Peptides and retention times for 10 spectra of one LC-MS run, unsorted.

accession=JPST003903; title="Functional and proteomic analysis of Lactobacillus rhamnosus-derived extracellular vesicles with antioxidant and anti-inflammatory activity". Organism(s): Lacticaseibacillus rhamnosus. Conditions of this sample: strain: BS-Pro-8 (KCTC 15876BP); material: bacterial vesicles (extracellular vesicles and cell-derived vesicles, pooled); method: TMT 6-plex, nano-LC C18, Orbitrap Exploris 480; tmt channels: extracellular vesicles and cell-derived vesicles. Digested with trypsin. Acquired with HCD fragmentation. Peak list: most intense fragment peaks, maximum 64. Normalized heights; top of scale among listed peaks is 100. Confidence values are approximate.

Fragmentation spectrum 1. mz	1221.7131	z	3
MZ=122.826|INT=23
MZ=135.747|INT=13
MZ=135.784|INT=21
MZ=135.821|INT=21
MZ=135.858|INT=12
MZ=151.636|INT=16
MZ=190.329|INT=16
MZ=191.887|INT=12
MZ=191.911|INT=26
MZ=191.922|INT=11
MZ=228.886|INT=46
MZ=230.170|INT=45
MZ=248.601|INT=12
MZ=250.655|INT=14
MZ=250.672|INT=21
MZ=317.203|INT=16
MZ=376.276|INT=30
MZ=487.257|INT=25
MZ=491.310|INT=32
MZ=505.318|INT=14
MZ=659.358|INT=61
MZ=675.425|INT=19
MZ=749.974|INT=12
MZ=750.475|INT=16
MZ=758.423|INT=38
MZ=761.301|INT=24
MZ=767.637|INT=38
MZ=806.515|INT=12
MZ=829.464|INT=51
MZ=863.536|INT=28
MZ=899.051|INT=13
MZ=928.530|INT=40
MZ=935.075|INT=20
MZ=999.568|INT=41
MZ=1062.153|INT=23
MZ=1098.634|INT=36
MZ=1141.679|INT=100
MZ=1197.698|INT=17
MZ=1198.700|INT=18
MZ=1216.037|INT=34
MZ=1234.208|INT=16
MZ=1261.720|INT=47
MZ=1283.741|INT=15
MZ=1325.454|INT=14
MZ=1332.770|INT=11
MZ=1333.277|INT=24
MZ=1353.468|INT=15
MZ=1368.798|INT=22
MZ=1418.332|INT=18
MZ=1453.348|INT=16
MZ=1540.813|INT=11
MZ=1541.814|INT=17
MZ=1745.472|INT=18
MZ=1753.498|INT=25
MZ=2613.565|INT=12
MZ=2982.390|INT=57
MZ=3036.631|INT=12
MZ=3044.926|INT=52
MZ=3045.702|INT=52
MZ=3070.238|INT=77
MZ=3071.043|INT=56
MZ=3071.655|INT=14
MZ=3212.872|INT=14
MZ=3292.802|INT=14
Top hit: (+229.16)-SLNDVAVAVVNNDIAAAANLK(+229.16)PANAIAVEK(+229.16)
P(correct): 99%
Annotation:
230.170  whole tag
317.203  b1
376.276  y1
505.318  y2
659.358  b4
675.425  y4
749.974  y10^2
750.475  y10^2+i
758.423  b5
806.515  y11^2
829.464  b6
863.536  y12^2
899.051  y13^2
928.530  b7
999.568  b8
1062.153  y17^2
1098.634  b9
1141.679  y9
1197.698  b10
1198.700  b10+i
1216.037  p-NH3^3
1261.720  b21^2
1332.770  y22^2
1333.277  y22^2+i
1453.348  y25^2
1540.813  b13
1541.814  b13+i
Recorded at 149.7 min

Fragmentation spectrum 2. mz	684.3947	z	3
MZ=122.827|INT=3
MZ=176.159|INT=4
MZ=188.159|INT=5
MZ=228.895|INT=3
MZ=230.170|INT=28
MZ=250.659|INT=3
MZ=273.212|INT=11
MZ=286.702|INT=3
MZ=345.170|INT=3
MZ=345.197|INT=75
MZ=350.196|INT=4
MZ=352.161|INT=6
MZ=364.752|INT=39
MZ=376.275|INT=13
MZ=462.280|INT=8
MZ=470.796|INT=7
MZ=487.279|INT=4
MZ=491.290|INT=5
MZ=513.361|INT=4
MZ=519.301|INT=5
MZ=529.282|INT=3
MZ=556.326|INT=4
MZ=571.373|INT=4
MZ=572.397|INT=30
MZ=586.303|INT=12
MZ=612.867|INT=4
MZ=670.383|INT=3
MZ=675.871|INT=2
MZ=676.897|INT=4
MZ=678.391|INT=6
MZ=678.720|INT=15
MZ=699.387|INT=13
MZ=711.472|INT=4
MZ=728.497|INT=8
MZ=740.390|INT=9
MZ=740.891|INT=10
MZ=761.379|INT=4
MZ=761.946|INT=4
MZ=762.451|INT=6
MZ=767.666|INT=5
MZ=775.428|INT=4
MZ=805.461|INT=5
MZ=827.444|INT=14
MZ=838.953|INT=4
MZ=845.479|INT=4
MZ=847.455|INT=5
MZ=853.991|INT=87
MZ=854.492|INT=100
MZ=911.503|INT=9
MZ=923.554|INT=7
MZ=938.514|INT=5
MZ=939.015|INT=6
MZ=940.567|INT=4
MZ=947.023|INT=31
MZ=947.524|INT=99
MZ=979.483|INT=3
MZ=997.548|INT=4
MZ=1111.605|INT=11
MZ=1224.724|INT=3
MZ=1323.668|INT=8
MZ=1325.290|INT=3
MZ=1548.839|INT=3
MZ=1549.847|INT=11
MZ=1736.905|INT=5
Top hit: (+229.16)-DPSGLQLGNPDRPVK(+229.16)
P(correct): 99%
Annotation:
230.170  whole tag
286.702  y3^2
345.197  b1
364.752  y4^2
376.275  y1
462.280  y6-NH3^2
470.796  y6^2
519.301  y7-NH3^2
529.282  b3
556.326  y8^2
572.397  y3
586.303  b4
612.867  y9^2
676.897  y10^2
678.391  p-H2O^3
678.720  p-NH3^3
699.387  b5
711.472  y4-NH3
728.497  y4
740.390  b12^2
740.891  b12^2+i
761.946  y12^2
762.451  y12^2+i
805.461  y13^2
827.444  b6
845.479  y14-NH3^2
853.991  y14^2
854.492  y14^2+i
923.554  y6-NH3
997.548  b8
1224.724  y9
1323.668  b11
Recorded at 76.9 min

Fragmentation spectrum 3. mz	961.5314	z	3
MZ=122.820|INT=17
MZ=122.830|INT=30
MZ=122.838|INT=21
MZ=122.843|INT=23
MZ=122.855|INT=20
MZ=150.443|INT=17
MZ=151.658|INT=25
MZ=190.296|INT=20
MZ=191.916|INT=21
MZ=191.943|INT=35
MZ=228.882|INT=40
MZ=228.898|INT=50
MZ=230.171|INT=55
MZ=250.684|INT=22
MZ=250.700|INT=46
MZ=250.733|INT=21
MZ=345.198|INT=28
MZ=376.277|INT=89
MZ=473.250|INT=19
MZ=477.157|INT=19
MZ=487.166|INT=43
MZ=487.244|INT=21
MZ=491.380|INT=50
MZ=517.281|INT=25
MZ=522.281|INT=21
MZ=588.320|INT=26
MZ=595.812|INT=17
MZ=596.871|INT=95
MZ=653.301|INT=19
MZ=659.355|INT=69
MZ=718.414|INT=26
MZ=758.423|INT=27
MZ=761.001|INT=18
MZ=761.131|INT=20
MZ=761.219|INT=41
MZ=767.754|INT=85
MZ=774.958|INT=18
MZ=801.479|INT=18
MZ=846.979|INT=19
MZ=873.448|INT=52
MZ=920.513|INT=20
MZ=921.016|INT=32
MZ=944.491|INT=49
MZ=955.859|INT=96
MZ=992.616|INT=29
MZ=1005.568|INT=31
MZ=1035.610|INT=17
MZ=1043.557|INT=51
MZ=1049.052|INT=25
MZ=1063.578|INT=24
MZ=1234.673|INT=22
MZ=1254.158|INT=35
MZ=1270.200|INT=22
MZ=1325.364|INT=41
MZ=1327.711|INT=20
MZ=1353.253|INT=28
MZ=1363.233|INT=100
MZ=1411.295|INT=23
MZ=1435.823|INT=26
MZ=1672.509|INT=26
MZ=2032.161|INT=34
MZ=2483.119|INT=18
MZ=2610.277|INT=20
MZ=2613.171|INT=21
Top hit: (+229.16)-DATAAVDAVFGSIQDSLSK(+229.16)GDK(+229.16)
P(correct): 99%
Annotation:
230.171  whole tag
345.198  b1
376.277  y1
517.281  b3
588.320  b4
596.871  y7^2
659.355  b5
718.414  y9^2
758.423  b6
774.958  y10^2
846.979  y12^2
873.448  b7
920.513  y13^2
921.016  y13^2+i
944.491  b8
955.859  p-NH3^3
992.616  y5
1005.568  y15^2
1043.557  b9
1254.158  b21^2
1435.823  y9
Recorded at 148.8 min

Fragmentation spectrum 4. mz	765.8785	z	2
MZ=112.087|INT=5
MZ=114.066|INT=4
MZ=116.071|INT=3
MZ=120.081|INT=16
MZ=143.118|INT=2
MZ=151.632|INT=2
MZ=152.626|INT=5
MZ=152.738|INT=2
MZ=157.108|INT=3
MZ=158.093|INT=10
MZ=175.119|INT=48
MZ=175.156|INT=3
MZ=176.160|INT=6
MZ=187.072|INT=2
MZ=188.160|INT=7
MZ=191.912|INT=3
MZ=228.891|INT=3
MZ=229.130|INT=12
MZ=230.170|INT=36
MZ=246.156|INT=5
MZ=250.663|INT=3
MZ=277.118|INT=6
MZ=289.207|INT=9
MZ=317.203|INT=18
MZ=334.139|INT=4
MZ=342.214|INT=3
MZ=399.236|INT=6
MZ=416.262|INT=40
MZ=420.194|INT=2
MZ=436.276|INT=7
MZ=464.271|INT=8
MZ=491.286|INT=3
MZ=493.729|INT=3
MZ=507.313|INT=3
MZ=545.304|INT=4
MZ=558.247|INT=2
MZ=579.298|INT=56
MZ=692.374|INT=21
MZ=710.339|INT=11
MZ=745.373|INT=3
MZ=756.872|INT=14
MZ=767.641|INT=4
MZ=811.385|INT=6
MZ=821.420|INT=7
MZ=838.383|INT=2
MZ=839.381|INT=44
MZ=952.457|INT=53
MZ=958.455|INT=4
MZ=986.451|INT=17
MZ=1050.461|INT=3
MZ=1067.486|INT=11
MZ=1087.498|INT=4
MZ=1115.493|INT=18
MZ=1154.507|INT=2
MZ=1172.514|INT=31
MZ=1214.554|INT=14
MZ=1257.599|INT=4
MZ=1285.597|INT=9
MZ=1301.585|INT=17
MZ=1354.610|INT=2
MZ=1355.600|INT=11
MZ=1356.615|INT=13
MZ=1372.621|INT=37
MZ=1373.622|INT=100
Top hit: (+229.16)-SFDMEFEGLAR
P(correct): 99%
Annotation:
112.087  R-NH3 immonium
120.081  F immonium
157.108  y1-H2O
158.093  y1-NH3
175.119  y1
187.072  int EG
229.130  y2-NH3
230.170  whole tag
246.156  y2
277.118  int EF
289.207  a1
317.203  b1
334.139  int FEG
342.214  y3-NH3
399.236  y4-NH3
416.262  y4
436.276  a2
464.271  b2
545.304  y5
579.298  b3
692.374  y6
710.339  b4
756.872  p-H2O^2
811.385  a5
821.420  y7
839.381  b5
952.457  y8
958.455  a6
986.451  b6
1050.461  y9-NH3
1067.486  y9
1087.498  a7
1115.493  b7
1154.507  b8-H2O
1172.514  b8
1214.554  y10
1257.599  a9
1285.597  b9
Recorded at 122.9 min

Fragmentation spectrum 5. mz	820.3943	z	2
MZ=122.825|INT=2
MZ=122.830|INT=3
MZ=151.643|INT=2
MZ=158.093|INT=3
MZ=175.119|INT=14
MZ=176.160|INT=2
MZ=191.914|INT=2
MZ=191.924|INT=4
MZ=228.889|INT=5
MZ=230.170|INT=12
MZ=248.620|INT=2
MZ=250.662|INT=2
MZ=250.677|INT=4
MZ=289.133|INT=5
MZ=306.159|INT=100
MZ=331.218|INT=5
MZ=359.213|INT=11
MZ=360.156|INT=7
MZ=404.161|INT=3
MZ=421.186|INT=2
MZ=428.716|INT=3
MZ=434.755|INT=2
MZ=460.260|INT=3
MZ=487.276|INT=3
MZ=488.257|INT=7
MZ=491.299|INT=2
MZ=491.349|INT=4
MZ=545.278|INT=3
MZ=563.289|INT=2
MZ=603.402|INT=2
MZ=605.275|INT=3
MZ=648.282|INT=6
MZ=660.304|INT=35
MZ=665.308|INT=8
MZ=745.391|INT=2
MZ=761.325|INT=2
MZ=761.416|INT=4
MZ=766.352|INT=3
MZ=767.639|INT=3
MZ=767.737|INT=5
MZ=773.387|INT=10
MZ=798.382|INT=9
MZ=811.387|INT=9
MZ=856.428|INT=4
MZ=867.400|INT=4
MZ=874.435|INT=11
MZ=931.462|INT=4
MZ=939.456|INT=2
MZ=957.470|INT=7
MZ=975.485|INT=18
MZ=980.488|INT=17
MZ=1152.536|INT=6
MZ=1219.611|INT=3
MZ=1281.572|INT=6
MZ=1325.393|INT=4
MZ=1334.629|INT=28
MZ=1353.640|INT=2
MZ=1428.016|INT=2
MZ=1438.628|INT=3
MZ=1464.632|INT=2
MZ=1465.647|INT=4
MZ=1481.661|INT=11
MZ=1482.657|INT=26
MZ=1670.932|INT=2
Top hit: (+229.16)-EEGDITTPFDMR
P(correct): 99%
Annotation:
158.093  y1-NH3
175.119  y1
230.170  whole tag
289.133  y2-NH3
306.159  y2
331.218  a1
359.213  b1
360.156  int PFD
404.161  y3-NH3
421.186  y3
460.260  a2
488.257  b2
545.278  b3
648.282  y5-NH3
660.304  b4
665.308  y5
745.391  a5
766.352  y6
773.387  b5
811.387  p-H2O^2
856.428  b6-H2O
867.400  y7
874.435  b6
957.470  b7-H2O
975.485  b7
980.488  y8
1152.536  y10
1219.611  b9
1281.572  y11
1334.629  b10
Recorded at 106.3 min

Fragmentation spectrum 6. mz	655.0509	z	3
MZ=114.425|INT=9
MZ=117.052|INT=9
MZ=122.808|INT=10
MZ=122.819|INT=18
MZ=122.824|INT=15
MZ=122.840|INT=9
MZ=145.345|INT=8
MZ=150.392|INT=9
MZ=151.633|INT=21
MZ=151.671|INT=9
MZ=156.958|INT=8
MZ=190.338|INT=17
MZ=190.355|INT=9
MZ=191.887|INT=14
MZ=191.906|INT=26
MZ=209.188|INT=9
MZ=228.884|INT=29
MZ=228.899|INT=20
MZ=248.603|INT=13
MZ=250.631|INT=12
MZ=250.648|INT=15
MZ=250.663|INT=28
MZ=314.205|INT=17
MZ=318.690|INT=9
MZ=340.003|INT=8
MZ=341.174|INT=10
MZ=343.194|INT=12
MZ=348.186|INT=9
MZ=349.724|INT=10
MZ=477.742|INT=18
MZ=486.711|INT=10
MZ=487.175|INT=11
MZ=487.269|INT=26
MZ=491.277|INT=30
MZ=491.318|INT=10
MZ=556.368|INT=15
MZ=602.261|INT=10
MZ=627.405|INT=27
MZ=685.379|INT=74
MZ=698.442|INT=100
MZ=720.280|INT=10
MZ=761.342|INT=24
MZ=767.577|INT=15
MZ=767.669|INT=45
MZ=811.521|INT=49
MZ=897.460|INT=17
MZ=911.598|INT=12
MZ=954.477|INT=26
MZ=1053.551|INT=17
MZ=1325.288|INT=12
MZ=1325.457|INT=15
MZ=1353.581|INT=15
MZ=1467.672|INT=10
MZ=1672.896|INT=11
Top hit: (+229.16)-VAGVAALVVGPDPHYLR
P(correct): 99%
Annotation:
343.194  y5^2
477.742  y8^2
556.368  b4
627.405  b5
685.379  y5
698.442  b6
811.521  b7
897.460  y7
954.477  y8
1053.551  y9
Recorded at 126.6 min

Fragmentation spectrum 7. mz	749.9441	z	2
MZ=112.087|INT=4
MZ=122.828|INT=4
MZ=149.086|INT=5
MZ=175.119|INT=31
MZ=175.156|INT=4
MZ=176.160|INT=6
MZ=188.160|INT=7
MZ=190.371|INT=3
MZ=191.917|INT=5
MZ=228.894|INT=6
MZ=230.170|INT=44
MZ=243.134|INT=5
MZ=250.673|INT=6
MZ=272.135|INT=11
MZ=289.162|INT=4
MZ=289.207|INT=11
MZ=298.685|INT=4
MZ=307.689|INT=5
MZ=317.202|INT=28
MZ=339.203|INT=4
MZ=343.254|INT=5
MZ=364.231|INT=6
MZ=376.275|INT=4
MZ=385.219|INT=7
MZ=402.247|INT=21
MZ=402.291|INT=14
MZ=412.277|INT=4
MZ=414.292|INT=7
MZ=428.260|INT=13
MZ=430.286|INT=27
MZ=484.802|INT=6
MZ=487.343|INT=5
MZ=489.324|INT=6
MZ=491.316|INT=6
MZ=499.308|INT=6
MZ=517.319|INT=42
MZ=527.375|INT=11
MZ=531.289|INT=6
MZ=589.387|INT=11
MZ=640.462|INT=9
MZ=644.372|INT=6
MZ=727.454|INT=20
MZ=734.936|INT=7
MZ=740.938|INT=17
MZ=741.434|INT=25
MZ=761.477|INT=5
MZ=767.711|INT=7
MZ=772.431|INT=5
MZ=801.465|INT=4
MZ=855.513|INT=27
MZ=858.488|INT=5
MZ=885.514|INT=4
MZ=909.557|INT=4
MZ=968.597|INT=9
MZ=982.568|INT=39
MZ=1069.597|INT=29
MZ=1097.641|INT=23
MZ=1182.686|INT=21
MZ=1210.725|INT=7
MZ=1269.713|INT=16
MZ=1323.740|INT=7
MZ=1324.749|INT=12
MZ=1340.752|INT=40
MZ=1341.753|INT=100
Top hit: (+229.16)-SLSPLQLELNR
P(correct): 99%
Annotation:
112.087  R-NH3 immonium
175.119  y1
230.170  whole tag
243.134  int LE
272.135  y2-NH3
289.162  y2
289.207  a1
317.202  b1
339.203  int PLQ
385.219  y3-NH3
402.247  y3
402.291  a2
412.277  b2-H2O
430.286  b2
489.324  a3
499.308  b3-H2O
517.319  b3
531.289  y4
644.372  y5
727.454  b5
740.938  p-H2O^2
741.434  p-NH3^2
772.431  y6
855.513  b6
885.514  y7
968.597  b7
982.568  y8
1069.597  y9
1097.641  b8
1182.686  y10
1210.725  b9
Recorded at 116.5 min

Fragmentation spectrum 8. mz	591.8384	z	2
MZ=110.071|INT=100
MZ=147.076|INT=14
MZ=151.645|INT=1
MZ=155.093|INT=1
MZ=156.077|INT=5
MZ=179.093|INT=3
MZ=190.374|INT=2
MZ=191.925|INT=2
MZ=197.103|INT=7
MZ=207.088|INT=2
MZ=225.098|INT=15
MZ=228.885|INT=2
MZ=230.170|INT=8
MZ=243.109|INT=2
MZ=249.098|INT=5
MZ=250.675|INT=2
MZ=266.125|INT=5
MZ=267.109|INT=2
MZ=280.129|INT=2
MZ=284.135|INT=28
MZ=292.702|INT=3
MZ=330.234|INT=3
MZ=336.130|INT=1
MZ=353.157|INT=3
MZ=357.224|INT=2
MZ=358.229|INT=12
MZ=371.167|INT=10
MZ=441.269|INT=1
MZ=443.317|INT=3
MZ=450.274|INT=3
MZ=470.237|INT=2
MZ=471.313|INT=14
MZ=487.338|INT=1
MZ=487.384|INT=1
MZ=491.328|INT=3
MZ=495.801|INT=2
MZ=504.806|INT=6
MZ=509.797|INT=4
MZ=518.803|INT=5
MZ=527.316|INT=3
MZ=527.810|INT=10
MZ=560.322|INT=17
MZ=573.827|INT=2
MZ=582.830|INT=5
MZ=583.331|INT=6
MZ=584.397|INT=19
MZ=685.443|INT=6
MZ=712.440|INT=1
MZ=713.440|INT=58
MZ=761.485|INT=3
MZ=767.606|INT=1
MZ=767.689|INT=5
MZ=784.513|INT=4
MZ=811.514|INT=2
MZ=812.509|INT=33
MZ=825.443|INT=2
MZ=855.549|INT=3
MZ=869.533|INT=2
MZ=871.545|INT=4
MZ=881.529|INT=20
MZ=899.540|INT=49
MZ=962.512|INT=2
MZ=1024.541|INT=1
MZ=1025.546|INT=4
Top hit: (+229.16)-QLLEVSHQ
P(correct): 99%
Annotation:
110.071  H immonium
147.076  y1
197.103  int SH-CO
207.088  int SH-H2O
225.098  int SH
230.170  whole tag
266.125  y2-H2O
267.109  y2-NH3
284.135  y2
330.234  a1
353.157  y3-H2O
358.229  b1
371.167  y3
443.317  a2
470.237  y4
471.313  b2
509.797  b7-H2O^2
518.803  b7^2
582.830  p-H2O^2
583.331  p-NH3^2
584.397  b3
685.443  a4
713.440  b4
784.513  a5
812.509  b5
825.443  y7
871.545  a6
881.529  b6-H2O
899.540  b6
Recorded at 69.5 min

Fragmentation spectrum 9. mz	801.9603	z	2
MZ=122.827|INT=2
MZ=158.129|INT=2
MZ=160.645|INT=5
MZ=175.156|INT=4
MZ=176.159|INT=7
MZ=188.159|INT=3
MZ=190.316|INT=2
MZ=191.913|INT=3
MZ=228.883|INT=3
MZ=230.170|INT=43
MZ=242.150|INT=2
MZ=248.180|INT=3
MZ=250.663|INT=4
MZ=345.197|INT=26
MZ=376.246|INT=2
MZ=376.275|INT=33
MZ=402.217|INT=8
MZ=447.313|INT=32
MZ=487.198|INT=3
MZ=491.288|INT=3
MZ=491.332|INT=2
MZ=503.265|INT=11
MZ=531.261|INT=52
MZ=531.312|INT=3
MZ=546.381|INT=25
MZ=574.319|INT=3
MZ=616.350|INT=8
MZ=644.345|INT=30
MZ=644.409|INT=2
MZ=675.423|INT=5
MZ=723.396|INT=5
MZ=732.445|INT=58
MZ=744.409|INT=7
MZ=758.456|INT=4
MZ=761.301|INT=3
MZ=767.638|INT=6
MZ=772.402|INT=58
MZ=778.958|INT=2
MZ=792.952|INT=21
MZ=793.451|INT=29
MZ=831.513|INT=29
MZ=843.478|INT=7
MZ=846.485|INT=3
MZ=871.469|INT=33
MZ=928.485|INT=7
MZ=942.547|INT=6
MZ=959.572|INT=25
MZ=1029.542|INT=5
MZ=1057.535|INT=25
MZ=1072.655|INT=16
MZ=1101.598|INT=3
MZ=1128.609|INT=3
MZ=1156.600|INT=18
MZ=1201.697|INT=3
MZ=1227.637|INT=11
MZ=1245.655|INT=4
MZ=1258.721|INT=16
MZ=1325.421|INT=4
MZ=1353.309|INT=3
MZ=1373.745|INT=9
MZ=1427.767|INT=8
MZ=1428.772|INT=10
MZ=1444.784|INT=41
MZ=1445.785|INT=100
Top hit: (+229.16)-DGEIQVGEVAK(+229.16)
P(correct): 99%
Annotation:
230.170  whole tag
242.150  int IQ
345.197  b1
376.275  y1
402.217  b2
447.313  y2
503.265  a3
531.261  b3
546.381  y3
616.350  a4
644.345  b4
675.423  y4
732.445  y5
744.409  a5
772.402  b5
792.952  p-H2O^2
793.451  p-NH3^2
831.513  y6
843.478  a6
871.469  b6
928.485  b7
942.547  y7-NH3
959.572  y7
1029.542  a8
1057.535  b8
1072.655  y8
1128.609  a9
1156.600  b9
1201.697  y9
1227.637  b10
1258.721  y10
Recorded at 80.7 min

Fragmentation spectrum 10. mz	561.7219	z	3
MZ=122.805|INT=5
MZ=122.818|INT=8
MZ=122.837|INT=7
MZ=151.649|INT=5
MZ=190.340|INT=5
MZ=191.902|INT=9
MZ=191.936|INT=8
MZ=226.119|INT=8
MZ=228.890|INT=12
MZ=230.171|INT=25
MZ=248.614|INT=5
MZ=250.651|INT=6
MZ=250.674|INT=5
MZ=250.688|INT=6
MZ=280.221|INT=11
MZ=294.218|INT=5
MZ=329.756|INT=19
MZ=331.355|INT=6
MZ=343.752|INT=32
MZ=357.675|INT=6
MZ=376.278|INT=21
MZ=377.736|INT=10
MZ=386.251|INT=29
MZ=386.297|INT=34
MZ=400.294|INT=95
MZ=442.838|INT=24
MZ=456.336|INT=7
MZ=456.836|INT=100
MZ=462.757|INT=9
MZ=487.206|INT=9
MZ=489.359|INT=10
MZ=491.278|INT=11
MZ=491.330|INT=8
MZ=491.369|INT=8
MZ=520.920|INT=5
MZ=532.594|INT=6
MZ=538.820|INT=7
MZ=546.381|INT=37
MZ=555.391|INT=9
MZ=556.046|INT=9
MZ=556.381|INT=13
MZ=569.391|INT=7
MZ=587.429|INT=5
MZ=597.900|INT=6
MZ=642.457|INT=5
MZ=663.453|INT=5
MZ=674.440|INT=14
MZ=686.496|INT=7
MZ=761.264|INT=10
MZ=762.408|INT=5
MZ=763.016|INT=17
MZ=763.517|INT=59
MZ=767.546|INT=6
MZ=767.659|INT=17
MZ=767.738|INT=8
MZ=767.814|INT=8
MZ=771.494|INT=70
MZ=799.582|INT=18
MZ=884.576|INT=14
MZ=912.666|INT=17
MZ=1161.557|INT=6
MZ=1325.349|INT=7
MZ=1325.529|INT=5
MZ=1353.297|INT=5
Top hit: (+229.16)-K(+229.16)VILPQGIK(+229.16)
P(correct): 99%
Annotation:
226.119  int PQ
230.171  whole tag
294.218  b1^2
343.752  b2^2
376.278  y1
377.736  y5-NH3^2
386.251  y5^2
400.294  b3^2
456.836  b4^2
489.359  y2
546.381  y3
556.046  p-NH3^3
556.381  p-NH3^3+i
569.391  b6^2
587.429  b1
597.900  b7^2
674.440  y4
686.496  b2
771.494  y5
799.582  b3
884.576  y6
912.666  b4
Recorded at 103.3 min